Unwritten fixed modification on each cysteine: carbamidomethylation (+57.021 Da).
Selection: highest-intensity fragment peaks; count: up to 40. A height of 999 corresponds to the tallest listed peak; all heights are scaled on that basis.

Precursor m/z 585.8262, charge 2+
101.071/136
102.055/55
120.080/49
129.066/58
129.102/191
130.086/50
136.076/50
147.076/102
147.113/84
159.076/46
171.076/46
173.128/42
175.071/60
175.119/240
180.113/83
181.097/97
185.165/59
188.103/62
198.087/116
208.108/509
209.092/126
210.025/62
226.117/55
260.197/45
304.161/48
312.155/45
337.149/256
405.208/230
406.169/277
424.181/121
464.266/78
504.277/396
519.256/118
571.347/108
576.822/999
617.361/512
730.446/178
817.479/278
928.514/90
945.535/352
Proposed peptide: QPQSLIVTER
Assignment confidence: high
Mods: none | Formula: C50H87N15O17 | Precursor mass error: -2.2 ppm | Bond coverage: 8 of 9 | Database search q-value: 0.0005 | Precursor neutral mass: 1169.638 Da | Residues whose order the peaks leave open: Q1-P2
Ion assignments: {"175.12": "y1", "304.16": "y2", "405.21": "y3", "504.28": "y4", "617.36": "y5", "730.45": "y6", "817.48": "y7", "945.54": "y8", "226.12": "b2", "928.51": "y8-NH3", "464.27": "y8-H2O^2", "208.11": "b2-H2O", "209.09": "b2-NH3", "337.15": "b3-NH3", "424.18": "b4-NH3", "101.07": "a1", "576.82": "precursor-H2O^2", "102.06": "immonium E"}

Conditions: Sample: Mus musculus. The study examines how the lncRNA EPR induces Mettl7a1 in mouse mammary gland cells and what METTL7A1 does in the cytoplasm. Mass spectrometry identified proteins co-purifying with FLAG-tagged METTL7A1 in NMuMG cells compared with mock cells, pointing to translation initiation factors and RNA-binding proteins. Enzyme: trypsin. What were the spectra measured on? Q Exactive.